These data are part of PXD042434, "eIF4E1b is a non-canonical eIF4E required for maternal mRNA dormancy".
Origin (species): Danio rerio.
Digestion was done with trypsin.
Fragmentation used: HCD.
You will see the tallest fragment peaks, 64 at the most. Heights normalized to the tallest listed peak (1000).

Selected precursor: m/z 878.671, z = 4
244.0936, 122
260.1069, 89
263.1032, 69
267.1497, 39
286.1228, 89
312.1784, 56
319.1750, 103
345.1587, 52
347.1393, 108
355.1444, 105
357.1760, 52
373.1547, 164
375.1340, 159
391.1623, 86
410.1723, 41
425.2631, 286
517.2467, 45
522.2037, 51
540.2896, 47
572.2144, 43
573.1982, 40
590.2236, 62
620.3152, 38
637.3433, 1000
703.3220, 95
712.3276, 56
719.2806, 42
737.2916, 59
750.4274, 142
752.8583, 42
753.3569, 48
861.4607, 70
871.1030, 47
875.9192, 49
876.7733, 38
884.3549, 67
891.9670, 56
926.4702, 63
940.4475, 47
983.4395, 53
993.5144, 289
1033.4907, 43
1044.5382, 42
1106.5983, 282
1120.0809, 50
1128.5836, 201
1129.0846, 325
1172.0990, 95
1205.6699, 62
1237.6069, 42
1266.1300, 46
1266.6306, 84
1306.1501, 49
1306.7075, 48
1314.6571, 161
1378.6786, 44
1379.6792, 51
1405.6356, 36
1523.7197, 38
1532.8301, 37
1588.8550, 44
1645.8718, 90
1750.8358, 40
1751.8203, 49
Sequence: SQMQDFFPGMSPATGFHGGPQTVLDQIPDLHR (secure, 99%)
Mods: none
Molecular formula: C155H231N43O47S2
Share of listed intensity explained: 82%
Backbone bonds with an ion: 20 of 31
From protein: Eukaryotic translation initiation factor 4E transporter isoform X1 (eif4enif1, A0AC58JRD3)
Position in protein: 559-590
Species: Danio rerio
Neutral mass: 3510.655 Da
Interpreted peaks:
312.1784: y2
425.2631: y3
540.2896: y4
637.3433: y5
319.1750: y5^2
750.4274: y6
993.5144: y8
1106.5983: y9
1205.6699: y10
1306.7075: y11
1588.8550: y14
1645.8718: y15
891.9670: y16^2
1044.5382: y19^2
1128.5836: y21^2
1172.0990: y22^2
1266.1300: y24^2
1314.6571: y25^2
876.7733: y25^3
347.1393: b3
590.2236: b5
737.2916: b6
884.3549: b7
620.3152: y5-NH3
861.4607: y7-NH3
1306.1501: y25-NH3^2
1379.6792: y26-NH3^2
572.2144: b5-H2O
573.1982: b5-NH3
719.2806: b6-H2O
244.0936: internal QD
260.1069: internal QM
263.1032: internal DF
286.1228: internal PGM
357.1760: internal LDQ
373.1547: internal PGMS
375.1340: internal MQD
391.1623: internal QDF
410.1723: internal DFF
522.2037: internal MQDF
1129.0846: y21^2 isotope
1266.6306: y24^2 isotope